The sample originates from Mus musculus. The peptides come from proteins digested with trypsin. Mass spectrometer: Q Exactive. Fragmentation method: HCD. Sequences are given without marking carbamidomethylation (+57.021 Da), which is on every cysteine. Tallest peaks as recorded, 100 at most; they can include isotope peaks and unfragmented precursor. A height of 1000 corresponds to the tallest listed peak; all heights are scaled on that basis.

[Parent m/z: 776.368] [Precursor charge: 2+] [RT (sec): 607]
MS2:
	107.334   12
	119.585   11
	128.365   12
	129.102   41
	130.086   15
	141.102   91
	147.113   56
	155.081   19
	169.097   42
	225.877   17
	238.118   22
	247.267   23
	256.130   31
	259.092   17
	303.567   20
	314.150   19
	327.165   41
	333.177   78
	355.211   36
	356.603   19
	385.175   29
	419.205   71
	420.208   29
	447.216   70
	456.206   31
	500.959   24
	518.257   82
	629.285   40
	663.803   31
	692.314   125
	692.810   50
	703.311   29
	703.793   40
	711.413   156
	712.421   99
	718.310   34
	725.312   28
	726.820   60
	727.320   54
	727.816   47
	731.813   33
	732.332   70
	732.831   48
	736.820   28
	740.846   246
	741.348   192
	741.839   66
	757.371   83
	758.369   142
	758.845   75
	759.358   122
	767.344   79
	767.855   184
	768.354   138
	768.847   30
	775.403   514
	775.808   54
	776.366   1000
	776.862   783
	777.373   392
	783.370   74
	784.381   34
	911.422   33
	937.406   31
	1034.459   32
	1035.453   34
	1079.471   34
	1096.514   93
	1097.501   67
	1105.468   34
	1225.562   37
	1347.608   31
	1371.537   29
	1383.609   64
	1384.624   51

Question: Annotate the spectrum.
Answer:
y1-H2O 129.102
y1-NH3 130.086
a2 141.102
y1 147.113
internal PG 155.081
b2 169.097
internal PGT-H2O 238.118
internal PGT 256.130
b4 327.165
y3 333.177
y4 447.216
b5 456.206
y5 518.257
y6-NH3 629.285
y12++ 663.803
y13++ 692.314
y13++ isotope 692.810
b14++ 703.311
y14-NH3++ 732.332
y14-NH3++ isotope 732.831
y14++ 740.846
y14++ isotope 741.348
parent-H2O++ 767.344
parent-NH3++ 767.855
parent-NH3++ isotope 768.354
y7 783.370
y8 911.422
b10 1034.459
y10-NH3 1079.471
y10 1096.514
y11 1225.562
y13 1383.609

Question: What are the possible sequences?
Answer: APGTEGQQHQANGEK [99%]

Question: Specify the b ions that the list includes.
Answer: b2, b4, b5, b10 and b14.

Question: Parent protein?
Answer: Protein lifeguard 2 (Faim2, Q8K097), residues 12 to 26.